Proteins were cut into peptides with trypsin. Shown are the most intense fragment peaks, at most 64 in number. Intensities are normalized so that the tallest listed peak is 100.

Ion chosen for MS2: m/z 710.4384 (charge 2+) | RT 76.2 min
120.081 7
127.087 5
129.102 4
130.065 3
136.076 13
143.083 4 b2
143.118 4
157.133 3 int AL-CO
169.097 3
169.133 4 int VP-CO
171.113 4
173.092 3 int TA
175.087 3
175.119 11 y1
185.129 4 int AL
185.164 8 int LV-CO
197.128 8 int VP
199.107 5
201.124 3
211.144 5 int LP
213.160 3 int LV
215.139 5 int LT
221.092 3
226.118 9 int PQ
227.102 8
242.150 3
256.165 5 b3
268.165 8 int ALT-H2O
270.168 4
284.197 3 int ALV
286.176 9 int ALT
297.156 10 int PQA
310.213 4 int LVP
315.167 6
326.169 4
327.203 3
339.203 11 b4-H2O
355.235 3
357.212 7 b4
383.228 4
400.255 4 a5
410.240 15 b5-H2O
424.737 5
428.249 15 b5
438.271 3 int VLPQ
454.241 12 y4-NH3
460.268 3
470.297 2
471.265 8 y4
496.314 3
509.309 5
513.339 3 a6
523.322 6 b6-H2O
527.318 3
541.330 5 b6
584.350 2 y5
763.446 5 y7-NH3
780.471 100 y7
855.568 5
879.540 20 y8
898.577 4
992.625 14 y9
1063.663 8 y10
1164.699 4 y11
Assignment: AALTALVPVLPQAR (high, 99%)
Modifications: none
Calculated monoisotopic mass: 1418.8609 Da
Mass error: +0.9 ppm
Matched intensity: 74%
Bond coverage: 9 of 13
Taxon: Salpingoeca rosetta
Neutral mass: 1418.862 Da